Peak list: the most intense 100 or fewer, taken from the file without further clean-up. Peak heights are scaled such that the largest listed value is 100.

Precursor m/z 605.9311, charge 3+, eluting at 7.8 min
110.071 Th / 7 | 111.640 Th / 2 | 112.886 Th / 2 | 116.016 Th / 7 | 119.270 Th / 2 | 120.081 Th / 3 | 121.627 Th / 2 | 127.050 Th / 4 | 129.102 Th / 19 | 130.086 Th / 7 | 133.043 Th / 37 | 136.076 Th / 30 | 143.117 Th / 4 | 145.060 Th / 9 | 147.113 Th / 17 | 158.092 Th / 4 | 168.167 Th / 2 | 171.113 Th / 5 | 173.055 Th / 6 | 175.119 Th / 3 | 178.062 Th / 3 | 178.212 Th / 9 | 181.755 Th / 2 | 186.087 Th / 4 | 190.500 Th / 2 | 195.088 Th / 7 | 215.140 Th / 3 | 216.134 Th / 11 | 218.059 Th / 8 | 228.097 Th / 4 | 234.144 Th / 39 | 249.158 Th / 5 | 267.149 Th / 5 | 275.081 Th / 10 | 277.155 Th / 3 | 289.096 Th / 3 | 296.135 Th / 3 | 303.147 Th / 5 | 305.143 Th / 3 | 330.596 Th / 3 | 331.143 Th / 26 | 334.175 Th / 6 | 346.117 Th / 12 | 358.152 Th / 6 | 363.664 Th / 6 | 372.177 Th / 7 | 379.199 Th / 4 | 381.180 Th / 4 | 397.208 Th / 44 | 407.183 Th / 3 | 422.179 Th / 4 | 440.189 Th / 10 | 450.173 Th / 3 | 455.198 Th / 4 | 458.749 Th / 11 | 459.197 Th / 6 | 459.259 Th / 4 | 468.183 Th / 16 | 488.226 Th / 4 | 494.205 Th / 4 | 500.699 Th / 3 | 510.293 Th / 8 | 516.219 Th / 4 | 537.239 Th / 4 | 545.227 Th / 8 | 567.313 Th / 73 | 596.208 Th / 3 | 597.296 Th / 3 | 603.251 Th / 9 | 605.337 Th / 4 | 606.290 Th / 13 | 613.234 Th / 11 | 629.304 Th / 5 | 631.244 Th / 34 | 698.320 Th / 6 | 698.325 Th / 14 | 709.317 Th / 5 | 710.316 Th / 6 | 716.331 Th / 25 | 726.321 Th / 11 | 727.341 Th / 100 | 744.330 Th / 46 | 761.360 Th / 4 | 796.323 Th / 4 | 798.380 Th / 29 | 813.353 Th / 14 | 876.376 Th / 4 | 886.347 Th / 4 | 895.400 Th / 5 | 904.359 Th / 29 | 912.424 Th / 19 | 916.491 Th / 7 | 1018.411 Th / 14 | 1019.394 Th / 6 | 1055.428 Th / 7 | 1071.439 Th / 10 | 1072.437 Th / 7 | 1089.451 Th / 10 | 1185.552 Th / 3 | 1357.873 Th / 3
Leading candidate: DGTGHYLC[Carbamidomethyl]NAC[Carbamidomethyl]GLYSK, probability 99%
Mods: carbamidomethylation on C8 and carbamidomethylation on C11 | Molecular formula: C76H114N22O26S2 | Precursor error: -0.1 ppm | Matched intensity: 79% | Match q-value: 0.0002 | Neutral mass: 1814.771 Da | Order not fixed by the main ion series: D1-G2, T3-H5
Ions assigned: H immonium at 110.071, y1-H2O at 129.102, y1-NH3 at 130.086, C(cam) immonium at 133.043, Y immonium at 136.076, internal GL-CO at 143.117, a2 at 145.060, y1 at 147.113, internal NA-CO at 158.092, internal GL at 171.113, b2 at 173.055, internal NA at 186.087, internal GH at 195.088, y2-H2O at 216.134, internal C[Carbamidomethyl]G at 218.059, y2 at 234.144, internal YL-CO at 249.158, internal C[Carbamidomethyl]N at 275.081, internal YL at 277.155, internal AC[Carbamidomethyl]G at 289.096, internal TGH at 296.135, internal C[Carbamidomethyl]GL at 331.143, internal GLY at 334.175, internal C[Carbamidomethyl]NA at 346.117, internal GHY at 358.152, b7-H2O++ at 363.664, y3-H2O at 379.199, y3 at 397.208, a5 at 440.189, b5-H2O at 450.173, internal TGHY at 459.197, b5 at 468.183, internal C[Carbamidomethyl]GLY at 494.205, b9-H2O++ at 500.699, y4 at 510.293, b10++ at 545.227, y5 at 567.313, a6 at 603.251, b6-H2O at 613.234, b6 at 631.244, y6-NH3 at 710.316, a7 at 716.331, b7-H2O at 726.321, y6 at 727.341, b7 at 744.330, y7 at 798.380, b8-H2O at 886.347, y8-NH3 at 895.400, b8 at 904.359, y8 at 912.424, b9 at 1018.411, y9-NH3 at 1055.428, b10-H2O at 1071.439, b10-H2O isotope at 1072.437

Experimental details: Sample conditions: material: cells. The peptides result from digestion with trypsin. What were the spectra measured on? Orbitrap Fusion Lumos.